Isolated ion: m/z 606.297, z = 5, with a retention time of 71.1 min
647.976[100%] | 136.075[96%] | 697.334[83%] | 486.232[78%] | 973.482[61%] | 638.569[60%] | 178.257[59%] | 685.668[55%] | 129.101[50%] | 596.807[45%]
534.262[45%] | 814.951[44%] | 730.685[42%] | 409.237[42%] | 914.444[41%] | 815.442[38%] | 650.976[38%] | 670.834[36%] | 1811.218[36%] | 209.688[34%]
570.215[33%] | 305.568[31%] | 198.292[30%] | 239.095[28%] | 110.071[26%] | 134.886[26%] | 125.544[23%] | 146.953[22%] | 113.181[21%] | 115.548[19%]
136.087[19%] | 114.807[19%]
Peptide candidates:
  TM[Oxidation]TKPFVEKPVDGEDHNIYIYYHSK (prob. 60%)
Assigned peaks:
| m/z | ion |
|---|---|
| 110.071 | imm. H |
| 129.101 | y1-H2O |
| 136.075 | imm. Y |
| 534.262 | y4 |
| 647.976 | b17^3 |
| 685.668 | b18^3 |
| 697.334 | y5 |
| 914.444 | b16^2 |
| 973.482 | y7 |

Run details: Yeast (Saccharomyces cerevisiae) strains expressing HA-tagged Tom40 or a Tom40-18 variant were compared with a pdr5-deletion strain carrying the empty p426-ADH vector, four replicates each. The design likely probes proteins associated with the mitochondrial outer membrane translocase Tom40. The sample: organism: Saccharomyces cerevisiae. The proteins had been digested by trypsin. For these spectra the fragmentation method was HCD.